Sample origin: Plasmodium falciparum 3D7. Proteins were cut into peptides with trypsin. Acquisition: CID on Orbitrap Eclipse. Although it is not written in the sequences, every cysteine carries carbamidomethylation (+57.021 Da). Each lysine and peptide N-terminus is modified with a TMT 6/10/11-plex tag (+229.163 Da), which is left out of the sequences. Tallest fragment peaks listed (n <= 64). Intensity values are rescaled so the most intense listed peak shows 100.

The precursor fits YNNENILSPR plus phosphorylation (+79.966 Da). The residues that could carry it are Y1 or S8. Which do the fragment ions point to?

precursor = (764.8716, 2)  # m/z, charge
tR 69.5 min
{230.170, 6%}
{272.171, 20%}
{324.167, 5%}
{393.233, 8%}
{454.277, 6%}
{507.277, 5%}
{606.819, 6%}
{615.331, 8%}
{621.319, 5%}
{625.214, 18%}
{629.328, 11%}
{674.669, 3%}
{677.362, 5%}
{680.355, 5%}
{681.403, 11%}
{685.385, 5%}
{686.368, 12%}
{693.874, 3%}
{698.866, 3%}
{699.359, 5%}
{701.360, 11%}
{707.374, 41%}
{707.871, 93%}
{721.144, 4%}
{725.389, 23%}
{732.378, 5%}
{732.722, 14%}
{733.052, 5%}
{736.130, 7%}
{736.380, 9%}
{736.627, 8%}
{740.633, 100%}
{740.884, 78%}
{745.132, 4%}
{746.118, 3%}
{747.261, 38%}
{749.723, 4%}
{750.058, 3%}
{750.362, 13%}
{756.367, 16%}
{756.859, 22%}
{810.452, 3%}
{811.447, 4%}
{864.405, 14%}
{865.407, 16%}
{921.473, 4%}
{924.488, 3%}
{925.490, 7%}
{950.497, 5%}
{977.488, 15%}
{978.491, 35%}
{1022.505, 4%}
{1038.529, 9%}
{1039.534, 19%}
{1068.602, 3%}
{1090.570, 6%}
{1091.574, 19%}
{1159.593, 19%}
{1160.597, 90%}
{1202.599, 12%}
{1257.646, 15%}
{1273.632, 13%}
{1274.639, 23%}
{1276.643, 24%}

The peptide is YNNENILS(+79.97)PR, with the modification on S8. ion(s): b4+ at 750.362, b5+ at 864.405 and b6+ at 977.488 | fits: S8 | does not fit: Y1.

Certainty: 99%
Peak assignments:
| m/z | ion |
|---|---|
| 272.171 | y2+ |
| 1159.593 | b8-H3PO4+ |
| 977.488 | b6+ |
| 864.405 | b5+ |
| 750.362 | b4+ |
| 681.403 | y6-H3PO4+ |
| 1038.529 | y9-H3PO4+ |
| 393.233 | b1+ |
| 1090.570 | b7+ |
| 454.277 | y4-H3PO4+ |
| 230.170 | tag ion |
| 507.277 | b2+ |
| 621.319 | b3+ |
| 324.167 | y5-H2O++ |
| 924.488 | y8-H3PO4+ |
| 810.452 | y7-H3PO4+ |